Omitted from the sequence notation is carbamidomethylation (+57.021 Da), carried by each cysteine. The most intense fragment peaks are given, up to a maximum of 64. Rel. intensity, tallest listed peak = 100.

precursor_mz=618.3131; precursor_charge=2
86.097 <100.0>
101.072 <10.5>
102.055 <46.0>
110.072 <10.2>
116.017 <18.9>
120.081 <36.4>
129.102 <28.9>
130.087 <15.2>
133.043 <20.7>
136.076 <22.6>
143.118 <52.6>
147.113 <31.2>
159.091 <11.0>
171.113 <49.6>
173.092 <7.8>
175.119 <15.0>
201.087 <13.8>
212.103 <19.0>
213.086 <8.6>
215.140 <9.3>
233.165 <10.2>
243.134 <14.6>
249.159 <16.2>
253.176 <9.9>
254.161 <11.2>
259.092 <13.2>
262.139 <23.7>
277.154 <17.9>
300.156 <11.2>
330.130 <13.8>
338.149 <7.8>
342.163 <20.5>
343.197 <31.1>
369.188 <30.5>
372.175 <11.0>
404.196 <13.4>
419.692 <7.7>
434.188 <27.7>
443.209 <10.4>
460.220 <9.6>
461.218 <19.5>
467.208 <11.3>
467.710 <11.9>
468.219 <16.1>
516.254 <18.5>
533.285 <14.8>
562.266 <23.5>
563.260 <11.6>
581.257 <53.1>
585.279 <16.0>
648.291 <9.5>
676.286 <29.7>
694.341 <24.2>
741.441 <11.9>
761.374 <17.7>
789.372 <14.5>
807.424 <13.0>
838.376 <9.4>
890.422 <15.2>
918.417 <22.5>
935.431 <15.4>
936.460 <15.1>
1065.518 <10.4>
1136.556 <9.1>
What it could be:
#1 VAEELIFGDDK 0.99
Modified residues: none
Formula: C55H86N12O20
Monoisotopic mass: 1234.6081 Da
Precursor mass error: +2.8 ppm
Backbone bonds with an ion: 9 of 10
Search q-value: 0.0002
From protein: ATP-dependent zinc metalloprotease YME1 homolog (ymel-1, P54813)
Protein positions: 569-579
Protein's organism: Caenorhabditis elegans
Order not shown by the fragments: G8-D9
Matched peaks:
147.113: y1
262.139: y2
434.188: y4
581.257: y5
694.341: y6
807.424: y7
936.460: y8
1065.518: y9
1136.556: y10
171.113: b2
300.156: b3
129.102: y1-H2O
130.087: y1-NH3
460.220: y8-NH3^2
143.118: a2
330.130: internal AEE
372.175: internal EEL
86.097: immonium L/I
102.055: immonium E
120.081: immonium F

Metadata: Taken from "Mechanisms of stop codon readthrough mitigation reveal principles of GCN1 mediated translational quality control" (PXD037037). Species listed for the study: Caenorhabditis elegans and Homo sapiens. The peptides come from proteins digested with trypsin. Instrument: Q Exactive HF; fragmentation: HCD.